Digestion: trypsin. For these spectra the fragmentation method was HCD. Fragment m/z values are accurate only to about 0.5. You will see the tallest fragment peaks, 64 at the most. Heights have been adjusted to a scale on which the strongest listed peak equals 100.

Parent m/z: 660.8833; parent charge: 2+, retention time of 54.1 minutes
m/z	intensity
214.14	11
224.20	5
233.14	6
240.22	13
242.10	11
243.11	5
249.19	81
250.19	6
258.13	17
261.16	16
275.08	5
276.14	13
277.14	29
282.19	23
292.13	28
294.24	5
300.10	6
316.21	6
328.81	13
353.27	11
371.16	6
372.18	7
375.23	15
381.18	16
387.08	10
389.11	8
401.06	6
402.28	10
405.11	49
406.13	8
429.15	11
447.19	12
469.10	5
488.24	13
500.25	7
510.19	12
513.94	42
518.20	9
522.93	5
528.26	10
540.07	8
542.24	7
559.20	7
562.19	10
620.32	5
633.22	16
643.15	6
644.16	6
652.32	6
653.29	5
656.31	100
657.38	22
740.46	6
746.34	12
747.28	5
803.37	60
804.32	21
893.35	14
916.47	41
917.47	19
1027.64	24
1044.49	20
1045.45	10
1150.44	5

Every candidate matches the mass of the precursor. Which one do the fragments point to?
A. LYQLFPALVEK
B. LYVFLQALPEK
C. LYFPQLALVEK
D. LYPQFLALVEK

A, LYQLFPALVEK. b and y ions matched in the spectrum: 14 for A, 5 for B, 9 for C and 8 for D.

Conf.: 0.99
Assigned peaks:
- a2, 249.19
- y2-H2O, 258.13
- y2, 276.14
- b2, 277.14
- y6^2, 328.81
- y3, 375.23
- b3-H2O, 387.08
- y7^2, 402.28
- b3, 405.11
- b3 isotope, 406.13
- y4, 488.24
- b4-H2O, 500.25
- y9-H2O^2, 513.94
- b4, 518.20
- y9^2, 522.93
- y5-NH3, 542.24
- y5, 559.20
- y6, 656.31
- y6 isotope, 657.38
- y7, 803.37
- y7 isotope, 804.32
- y8, 916.47
- y8 isotope, 917.47
- y9, 1044.49